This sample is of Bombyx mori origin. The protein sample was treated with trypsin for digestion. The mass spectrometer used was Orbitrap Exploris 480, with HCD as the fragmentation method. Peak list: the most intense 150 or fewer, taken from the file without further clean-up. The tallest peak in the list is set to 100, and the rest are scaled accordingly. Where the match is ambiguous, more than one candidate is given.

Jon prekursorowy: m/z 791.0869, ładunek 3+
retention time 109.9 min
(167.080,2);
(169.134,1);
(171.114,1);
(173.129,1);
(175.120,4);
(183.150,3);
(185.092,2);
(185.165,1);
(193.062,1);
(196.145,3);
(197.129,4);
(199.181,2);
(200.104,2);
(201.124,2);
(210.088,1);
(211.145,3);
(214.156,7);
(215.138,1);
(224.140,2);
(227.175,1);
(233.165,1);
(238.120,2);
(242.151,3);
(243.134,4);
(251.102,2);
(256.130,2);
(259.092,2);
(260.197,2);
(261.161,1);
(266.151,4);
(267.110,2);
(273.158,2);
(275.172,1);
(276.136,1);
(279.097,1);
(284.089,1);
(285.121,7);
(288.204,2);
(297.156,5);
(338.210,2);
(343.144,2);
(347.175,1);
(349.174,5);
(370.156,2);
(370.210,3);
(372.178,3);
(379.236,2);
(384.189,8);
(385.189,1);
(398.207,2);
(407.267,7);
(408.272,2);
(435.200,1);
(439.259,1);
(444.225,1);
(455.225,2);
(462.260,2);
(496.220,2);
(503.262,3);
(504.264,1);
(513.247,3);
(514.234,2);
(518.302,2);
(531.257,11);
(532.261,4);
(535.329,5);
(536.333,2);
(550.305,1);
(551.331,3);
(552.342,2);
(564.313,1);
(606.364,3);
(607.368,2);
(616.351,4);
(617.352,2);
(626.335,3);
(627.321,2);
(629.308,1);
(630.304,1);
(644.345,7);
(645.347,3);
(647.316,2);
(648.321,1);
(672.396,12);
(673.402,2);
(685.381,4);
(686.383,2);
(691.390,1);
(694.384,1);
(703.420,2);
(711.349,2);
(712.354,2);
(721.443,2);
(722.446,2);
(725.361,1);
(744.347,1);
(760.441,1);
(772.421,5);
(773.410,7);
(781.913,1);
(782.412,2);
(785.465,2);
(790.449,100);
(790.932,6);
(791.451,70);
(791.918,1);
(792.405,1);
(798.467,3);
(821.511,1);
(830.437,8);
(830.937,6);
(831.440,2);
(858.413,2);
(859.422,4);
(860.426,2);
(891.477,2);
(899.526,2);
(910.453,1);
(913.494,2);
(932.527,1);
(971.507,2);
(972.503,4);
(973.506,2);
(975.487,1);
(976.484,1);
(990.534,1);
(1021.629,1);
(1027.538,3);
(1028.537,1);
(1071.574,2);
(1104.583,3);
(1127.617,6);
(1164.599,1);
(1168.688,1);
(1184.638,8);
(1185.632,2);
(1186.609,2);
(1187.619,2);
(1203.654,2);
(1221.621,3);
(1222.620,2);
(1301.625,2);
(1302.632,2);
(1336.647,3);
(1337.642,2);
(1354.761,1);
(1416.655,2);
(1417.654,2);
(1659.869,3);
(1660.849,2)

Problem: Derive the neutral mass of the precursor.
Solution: Subtract 1.00728 from the m/z and multiply the result by 3: 2370.239 Da.

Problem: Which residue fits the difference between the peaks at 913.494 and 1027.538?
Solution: A difference of 114.044 is observed; it matches asparagine (N), residue mass 114.043.

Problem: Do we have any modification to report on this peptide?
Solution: No, there is none to report.

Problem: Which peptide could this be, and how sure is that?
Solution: QILEEVPLIDGHNDLPWNIR
P(correct): 0.99

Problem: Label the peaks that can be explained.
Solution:
175.120  y1+
214.156  a2+
224.140  b2-H2O+
242.151  b2+
288.204  y2+
338.210  b3-NH3+
685.381  y5+
686.383  y5+ isotope
694.384  b6-H2O+
781.913  y13++
782.412  y13++ isotope
798.467  y6+
830.437  y14++
830.937  y14++ isotope
831.440  y14++ 2nd isotope
913.494  y7+
1027.538  y8+
1028.537  y8+ isotope
1164.599  y9+
1221.621  y10+
1222.620  y10+ isotope
1336.647  y11+
1337.642  y11+ isotope
1659.869  y14+

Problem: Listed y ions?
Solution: y1, y2, y5, y6, y7, y8, y9, y10, y11, y13 and y14.

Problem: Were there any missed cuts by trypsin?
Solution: There are none.